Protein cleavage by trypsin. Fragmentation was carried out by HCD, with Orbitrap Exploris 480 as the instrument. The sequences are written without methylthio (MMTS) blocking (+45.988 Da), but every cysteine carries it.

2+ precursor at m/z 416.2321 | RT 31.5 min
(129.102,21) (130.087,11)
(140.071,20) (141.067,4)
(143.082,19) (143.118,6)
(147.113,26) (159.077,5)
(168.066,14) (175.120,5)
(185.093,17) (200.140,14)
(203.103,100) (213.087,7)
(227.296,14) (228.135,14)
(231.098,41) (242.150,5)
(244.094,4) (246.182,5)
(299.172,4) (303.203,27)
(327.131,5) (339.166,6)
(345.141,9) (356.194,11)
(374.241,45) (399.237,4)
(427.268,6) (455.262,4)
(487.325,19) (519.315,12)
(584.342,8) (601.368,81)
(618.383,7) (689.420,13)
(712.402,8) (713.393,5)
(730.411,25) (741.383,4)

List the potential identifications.
TENIAGVK
Confidence: firm

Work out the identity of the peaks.
147.113 [y1], 246.182 [y2], 303.203 [y3], 374.241 [y4], 487.325 [y5], 601.368 [y6], 730.411 [y7], 231.098 [b2], 345.141 [b3], 129.102 [y1-H2O], 130.087 [y1-NH3], 584.342 [y6-NH3], 712.402 [y7-H2O], 213.087 [b2-H2O], 327.131 [b3-H2O], 203.103 [a2], 200.140 [internal NI-CO], 228.135 [internal NI], 242.150 [internal IAG], 244.094 [internal EN], 299.172 [internal NIA], 356.194 [internal NIAG]

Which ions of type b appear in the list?
b2 and b3.

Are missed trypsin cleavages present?
No.